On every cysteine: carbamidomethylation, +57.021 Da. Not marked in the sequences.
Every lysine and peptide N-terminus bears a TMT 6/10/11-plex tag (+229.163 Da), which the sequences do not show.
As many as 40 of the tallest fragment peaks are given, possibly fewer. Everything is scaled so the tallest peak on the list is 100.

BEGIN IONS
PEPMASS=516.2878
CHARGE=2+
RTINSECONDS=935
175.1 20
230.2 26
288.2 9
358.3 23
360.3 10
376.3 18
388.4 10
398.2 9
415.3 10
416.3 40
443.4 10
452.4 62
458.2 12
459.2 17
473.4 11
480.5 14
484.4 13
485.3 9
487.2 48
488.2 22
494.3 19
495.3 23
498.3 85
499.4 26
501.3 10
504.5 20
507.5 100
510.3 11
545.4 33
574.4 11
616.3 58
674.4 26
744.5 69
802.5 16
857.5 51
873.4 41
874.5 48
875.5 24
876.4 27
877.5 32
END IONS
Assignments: y1 at 175.1; y4 at 416.3; y5 at 545.4; y6 at 674.4; b1 at 358.3; b2 at 487.2; b3 at 616.3; b6 at 857.5; y4-H2O at 398.2; a2 at 459.2; precursor-H2O(2+) at 507.5
Putative peptide: QEEAAVR
How sure: tentative, 60%
Observed mass: 1030.561 Da

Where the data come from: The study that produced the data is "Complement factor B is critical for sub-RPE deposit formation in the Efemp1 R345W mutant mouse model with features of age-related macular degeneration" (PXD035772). This sample is of Mus musculus origin. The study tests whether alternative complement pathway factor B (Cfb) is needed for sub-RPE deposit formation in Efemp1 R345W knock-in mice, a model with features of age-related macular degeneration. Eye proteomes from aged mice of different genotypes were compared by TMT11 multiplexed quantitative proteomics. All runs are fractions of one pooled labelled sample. The digest was prepared with trypsin. Fragment spectra were generated by CID and measured on Orbitrap Fusion Lumos. MS2 resolution: low (0.5 m/z tolerance).